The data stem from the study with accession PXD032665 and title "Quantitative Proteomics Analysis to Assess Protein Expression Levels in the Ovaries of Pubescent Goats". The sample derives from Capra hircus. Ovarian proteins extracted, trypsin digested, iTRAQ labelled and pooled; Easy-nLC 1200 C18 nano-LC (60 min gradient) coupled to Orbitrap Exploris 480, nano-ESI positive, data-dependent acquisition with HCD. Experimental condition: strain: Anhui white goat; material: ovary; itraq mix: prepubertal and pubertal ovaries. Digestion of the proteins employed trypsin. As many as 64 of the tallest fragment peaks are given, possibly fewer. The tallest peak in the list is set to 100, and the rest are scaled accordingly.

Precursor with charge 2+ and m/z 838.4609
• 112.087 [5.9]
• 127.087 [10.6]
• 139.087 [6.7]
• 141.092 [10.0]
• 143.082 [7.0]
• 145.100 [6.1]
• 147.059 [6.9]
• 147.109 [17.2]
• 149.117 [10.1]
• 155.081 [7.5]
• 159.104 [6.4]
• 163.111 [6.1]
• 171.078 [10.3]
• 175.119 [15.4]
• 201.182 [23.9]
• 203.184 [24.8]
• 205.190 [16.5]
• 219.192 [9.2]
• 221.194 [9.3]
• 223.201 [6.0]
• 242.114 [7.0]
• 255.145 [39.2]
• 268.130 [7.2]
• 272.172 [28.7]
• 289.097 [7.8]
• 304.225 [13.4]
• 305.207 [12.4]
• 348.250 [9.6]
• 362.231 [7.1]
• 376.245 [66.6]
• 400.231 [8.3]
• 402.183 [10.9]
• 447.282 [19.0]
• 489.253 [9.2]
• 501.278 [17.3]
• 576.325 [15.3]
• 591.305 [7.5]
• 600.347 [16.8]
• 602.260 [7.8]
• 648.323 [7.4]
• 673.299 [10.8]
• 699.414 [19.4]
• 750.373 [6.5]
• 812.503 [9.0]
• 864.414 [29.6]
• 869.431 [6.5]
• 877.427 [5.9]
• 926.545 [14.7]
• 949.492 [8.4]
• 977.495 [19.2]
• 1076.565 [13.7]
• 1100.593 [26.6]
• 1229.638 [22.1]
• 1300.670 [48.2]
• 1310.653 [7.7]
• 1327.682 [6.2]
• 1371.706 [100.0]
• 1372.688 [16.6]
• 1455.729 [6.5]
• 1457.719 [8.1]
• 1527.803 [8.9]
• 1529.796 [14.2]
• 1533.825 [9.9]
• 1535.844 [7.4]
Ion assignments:
175.12 → y1 +R
272.17 → y2 +P
400.23 → y3 +Q
501.28 → y4 +T
600.35 → y5 +V
699.41 → y6 +V
812.50 → y7 +I
926.55 → y8 +N
1100.59 → y9 +C[Propionamide]
1229.64 → y10 +E
1300.67 → y11 +A
376.25 → b1 +[iTRAQ8plex]-A
447.28 → b2 +A
576.33 → b3 +E
750.37 → b4 +C[Propionamide]
864.41 → b5 +N
977.50 → b6 +I
1076.57 → b7 +V
255.15 → y2-NH3
348.25 → a1
289.10 → C[Propionamide]N internal
402.18 → C[Propionamide]NI internal
112.09 → Imm-R-NH3
Match: [iTRAQ8plex]-AAEC[Propionamide]NIVVTQPR 90%
Molecular formula: C64[13C]7H122N21[15N]O22S | Precursor error: +2.5 ppm | Explained intensity: 49% | Backbone bonds with an ion: 11 of 11 | Observed mass: 1674.907 Da